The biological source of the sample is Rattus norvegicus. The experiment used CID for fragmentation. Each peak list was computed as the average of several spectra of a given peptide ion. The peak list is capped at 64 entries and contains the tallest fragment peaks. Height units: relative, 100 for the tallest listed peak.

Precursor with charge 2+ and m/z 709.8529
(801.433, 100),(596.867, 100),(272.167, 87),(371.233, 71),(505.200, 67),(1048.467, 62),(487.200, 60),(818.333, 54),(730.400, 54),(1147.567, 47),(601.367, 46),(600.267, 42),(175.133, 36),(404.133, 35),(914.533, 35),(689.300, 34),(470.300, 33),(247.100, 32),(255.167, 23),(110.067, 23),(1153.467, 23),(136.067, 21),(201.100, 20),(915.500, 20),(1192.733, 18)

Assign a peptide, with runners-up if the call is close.
- Q[Gln->pyro-Glu]YETLAEMVVPR (prob. 0.99)

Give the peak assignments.
a2	247.100
y2	272.167
y3	371.233
b3	404.133
y4	470.300
b4-H2O	487.200
b4	505.200
b5-H2O	600.267
y5	601.367
b6	689.300
y6	730.400
y7	801.433
b7	818.333
y8	914.533
b9	1048.467
b10	1147.567

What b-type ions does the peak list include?
b3, b4, b6, b7, b9 and b10.

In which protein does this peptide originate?
V-type proton ATPase subunit C 1 (Atp6v1c1, Q5FVI6), residues 200 to 211.

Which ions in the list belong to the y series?
y2, y3, y4, y5, y6, y7 and y8.

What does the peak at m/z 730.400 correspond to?
What appears at m/z 730.400 is y6, namely the last 6 residues (EMVVPR), charge 1+.